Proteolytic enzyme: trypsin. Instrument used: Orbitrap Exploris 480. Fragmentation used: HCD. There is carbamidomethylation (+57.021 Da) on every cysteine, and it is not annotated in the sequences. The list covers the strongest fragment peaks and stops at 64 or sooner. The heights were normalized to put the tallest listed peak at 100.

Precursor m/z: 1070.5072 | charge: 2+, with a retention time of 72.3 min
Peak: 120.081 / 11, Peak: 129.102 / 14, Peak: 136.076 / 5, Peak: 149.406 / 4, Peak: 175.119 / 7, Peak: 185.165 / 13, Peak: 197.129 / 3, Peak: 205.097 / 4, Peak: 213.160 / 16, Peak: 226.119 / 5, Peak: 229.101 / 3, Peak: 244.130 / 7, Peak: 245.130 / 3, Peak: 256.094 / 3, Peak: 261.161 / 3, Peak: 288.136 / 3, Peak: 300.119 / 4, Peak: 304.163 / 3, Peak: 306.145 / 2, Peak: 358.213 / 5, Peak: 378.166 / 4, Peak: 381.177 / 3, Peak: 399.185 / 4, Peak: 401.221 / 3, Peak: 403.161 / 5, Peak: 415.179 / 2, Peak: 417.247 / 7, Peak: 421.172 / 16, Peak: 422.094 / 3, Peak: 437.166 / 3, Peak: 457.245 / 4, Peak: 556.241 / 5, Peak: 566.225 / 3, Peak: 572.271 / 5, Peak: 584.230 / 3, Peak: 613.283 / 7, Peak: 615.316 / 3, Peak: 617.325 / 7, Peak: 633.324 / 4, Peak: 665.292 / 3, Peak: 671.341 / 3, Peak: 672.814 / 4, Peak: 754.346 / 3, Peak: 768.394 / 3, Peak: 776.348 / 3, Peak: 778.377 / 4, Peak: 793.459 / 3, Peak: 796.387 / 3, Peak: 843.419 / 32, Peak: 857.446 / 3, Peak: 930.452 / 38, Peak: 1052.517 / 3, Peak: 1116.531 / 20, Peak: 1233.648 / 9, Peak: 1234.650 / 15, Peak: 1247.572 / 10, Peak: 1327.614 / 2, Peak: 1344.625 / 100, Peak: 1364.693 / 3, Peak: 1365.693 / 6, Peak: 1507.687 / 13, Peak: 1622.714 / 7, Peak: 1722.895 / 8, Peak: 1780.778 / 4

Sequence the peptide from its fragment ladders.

From precursor m/z 1070.5072 and charge 2+, the neutral mass comes to 2139.000 Da.

y series, reading in from the C-terminus, initial value water plus a proton (19.018):
y1 175.119: +156.101 = R
y2 304.163: +129.044 = E
y 617.325: +313.162 = a gap (residues unknown)
y 843.419: +226.094 = a gap (could be E + P, in either order)
y 930.452: +87.033 = S
y 1116.531: +186.079 = W
y 1247.572: +131.041 = M
y 1344.625: +97.053 = P
y 1507.687: +163.062 = Y
y 1622.714: +115.027 = D
y 1780.778: +158.064 = a gap (could be A + S, or G + T, in either order)
Step from the last y ion to MH+: 359.23 = a gap (residues unknown)

b-ion series, N-terminus onward, starting at 1.007 (a proton):
b2 213.160: +212.153 = a gap (could be L/I + V, in either order)
b4 417.247: +204.087 = a gap (could be F + G, in either order)
b6 633.324: +216.077 = a gap (could be D + T, or E + S, in either order)
b7 796.387: +163.063 = Y

Given the precursor mass, the b ion at 213.160 and the y ion at 1780.778 break bonds that are 147.08 apart: F
Given the precursor mass, the b ion at 417.247 and the y ion at 1780.778 break bonds that are 57.01 apart: G
Given the precursor mass, the b ion at 417.247 and the y ion at 1622.714 break bonds that are 101.05 apart: T

That gives [212.153 Da]FGTDYPMWS[226.094 Da][313.162 Da]ER; these steps do not settle the rest.

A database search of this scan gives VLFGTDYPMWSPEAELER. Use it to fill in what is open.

VL weighs 212.152, for the gap of 212.153.
PE weighs 226.095, for the gap of 226.094.
AEL weighs 313.164, for the gap of 313.162.
Its calculated mass is 2138.998 Da, and the precursor gives 2139.000.

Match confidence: 99%
Interpreted peaks: F immonium 120.081, Y immonium 136.076, y1 175.119, a2 185.165, int FG 205.097, b2 213.160, int PM 229.101, int LF 261.161, int FGT-H2O 288.136, y2 304.163, int FGT 306.145, int PMW 415.179, b4 417.247, int FGTD 421.172, int GTDY 437.166, b6-H2O 615.316, y5 617.325, b6 633.324, y11^2 672.814, y12^2 754.346, a7 768.394, b7-H2O 778.377, b7 796.387, y7 843.419, y8 930.452, y9 1116.531, y10 1247.572, y11 1344.625, y12 1507.687, y13 1622.714, y15 1780.778